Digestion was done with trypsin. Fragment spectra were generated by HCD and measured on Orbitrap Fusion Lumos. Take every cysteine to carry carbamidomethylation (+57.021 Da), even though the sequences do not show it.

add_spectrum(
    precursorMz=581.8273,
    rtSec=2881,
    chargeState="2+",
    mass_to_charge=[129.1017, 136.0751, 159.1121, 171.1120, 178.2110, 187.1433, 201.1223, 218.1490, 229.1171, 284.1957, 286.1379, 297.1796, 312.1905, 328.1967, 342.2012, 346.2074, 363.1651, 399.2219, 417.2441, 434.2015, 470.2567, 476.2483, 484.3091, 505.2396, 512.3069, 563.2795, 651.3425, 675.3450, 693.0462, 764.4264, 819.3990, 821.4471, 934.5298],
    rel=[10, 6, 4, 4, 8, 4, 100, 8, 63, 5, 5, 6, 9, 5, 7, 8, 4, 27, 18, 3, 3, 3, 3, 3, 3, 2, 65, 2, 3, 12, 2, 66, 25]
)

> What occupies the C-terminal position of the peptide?
Lysine, K.

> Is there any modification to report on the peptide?
Negative.

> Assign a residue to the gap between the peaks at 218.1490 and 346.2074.
The gap comes to 128.0584. The residue that fits is glutamine (Q), residue mass 128.0586.

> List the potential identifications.
DILGIAYAQAK (99%)

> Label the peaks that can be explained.
129.1017 y1-H2O
136.0751 immonium Y
171.1120 int(LG)
201.1223 a2
218.1490 y2
229.1171 b2
284.1957 int(ILG)
328.1967 y3-H2O
342.2012 b3
346.2074 y3
363.1651 int(YAQ)
399.2219 b4
417.2441 y4
434.2015 int(AYAQ)
484.3091 a5
512.3069 b5
563.2795 y5-NH3
651.3425 y6
764.4264 y7
821.4471 y8
934.5298 y9

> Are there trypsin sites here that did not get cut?
No, none.

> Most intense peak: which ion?
Ion a2 is the peak at m/z 201.1223: the first 2 residues (DI), charge 1+, minus CO.

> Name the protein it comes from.
HAD-superfamily subfamily IB hydrolase, TIGR01490 (MSMEI_0925, I7F768), residues 90 to 100; number of other genes with the same peptide: 1.

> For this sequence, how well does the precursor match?
The deviation from the calculated m/z of 581.8270 is +0.6 ppm.